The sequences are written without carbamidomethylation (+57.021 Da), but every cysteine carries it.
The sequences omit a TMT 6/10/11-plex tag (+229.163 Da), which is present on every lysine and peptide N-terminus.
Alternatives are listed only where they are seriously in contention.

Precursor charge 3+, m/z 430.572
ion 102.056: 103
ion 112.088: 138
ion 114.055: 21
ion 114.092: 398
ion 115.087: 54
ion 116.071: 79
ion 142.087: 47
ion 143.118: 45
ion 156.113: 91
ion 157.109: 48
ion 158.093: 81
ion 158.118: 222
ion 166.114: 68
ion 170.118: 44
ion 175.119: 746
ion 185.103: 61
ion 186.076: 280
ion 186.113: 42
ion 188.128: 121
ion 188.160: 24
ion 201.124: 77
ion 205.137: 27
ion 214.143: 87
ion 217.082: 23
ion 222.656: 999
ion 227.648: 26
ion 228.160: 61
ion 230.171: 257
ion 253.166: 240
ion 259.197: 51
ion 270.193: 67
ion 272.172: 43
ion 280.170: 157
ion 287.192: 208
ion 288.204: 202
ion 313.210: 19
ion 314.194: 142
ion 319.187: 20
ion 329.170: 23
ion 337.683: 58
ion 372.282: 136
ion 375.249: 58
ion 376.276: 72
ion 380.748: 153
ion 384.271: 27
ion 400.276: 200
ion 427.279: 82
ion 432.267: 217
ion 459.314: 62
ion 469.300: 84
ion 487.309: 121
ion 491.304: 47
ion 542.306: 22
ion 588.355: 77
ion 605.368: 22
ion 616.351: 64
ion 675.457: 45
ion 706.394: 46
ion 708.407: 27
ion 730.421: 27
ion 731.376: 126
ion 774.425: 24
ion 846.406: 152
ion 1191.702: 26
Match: GLSEDDIRR (confidence 0.99)
Molecular formula: C50[13C]4H93N16[15N]O19; Bond coverage: 8 of 8; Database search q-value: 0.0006; Protein: Atypical kinase COQ8B, mitochondrial (Coq8b, Q566J8); Measured neutral mass: 1288.694 Da; Stretches of unproven order: none
Assigned peaks: 102.06 is immonium E, 112.09 is immonium R-NH3, 157.11 is y1-H2O, 158.09 is y1-NH3, 166.11 is y2++, 175.12 is y1, 201.12 is internal LS, 214.14 is y3-NH3++, 217.08 is internal SE, 222.66 is y3++, 230.17 is whole tag, 259.20 is a1, 270.19 is internal IR, 280.17 is y4++, 287.19 is b1, 313.21 is y2-H2O, 314.19 is y2-NH3, 329.17 is y5-NH3++, 337.68 is y5++, 372.28 is a2, 400.28 is b2, 427.28 is y3-NH3, 459.31 is a3, 469.30 is b3-H2O, 487.31 is b3, 542.31 is y4-NH3, 588.36 is a4, 616.35 is b4, 731.38 is b5, 846.41 is b6

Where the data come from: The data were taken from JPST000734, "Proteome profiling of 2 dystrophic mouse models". The specimen is from Mus musculus. Sample details: strain: C57BL/6 background; material: tibialis anterior muscle; health: mixed: healthy and Duchenne muscular dystrophy models; multiplexed genotypes: wild type, mdx, mdx52 (3 mice each); fraction: IEF fraction 48. Protease: trypsin. Fragmentation was carried out by HCD, with Q Exactive as the instrument.